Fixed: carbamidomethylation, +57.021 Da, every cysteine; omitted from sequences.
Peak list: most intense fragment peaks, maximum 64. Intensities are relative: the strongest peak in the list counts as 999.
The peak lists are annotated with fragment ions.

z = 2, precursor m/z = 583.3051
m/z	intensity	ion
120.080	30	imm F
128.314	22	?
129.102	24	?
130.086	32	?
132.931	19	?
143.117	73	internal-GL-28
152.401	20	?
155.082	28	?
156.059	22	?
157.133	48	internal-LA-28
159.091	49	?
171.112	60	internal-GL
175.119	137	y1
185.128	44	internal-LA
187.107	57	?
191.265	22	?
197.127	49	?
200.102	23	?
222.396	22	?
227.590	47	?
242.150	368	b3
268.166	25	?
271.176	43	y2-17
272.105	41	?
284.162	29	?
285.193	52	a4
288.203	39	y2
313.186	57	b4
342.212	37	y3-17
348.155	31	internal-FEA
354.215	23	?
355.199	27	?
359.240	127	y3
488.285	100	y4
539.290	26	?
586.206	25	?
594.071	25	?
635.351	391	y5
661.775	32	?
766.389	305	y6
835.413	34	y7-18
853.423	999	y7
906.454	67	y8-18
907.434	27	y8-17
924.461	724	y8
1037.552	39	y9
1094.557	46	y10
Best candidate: AGLASMFEAIR
P(correct): 0.99
Modified residues: none
Molecular formula: C51H84N14O15S
Monoisotopic mass: 1164.5961 Da
Share of listed intensity explained: 85%
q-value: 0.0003
Measured neutral mass: 1164.596 Da
Stretches of unproven order: none

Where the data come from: Proteolytic enzyme: trypsin. Which instrument and fragmentation? Q Exactive HF and HCD.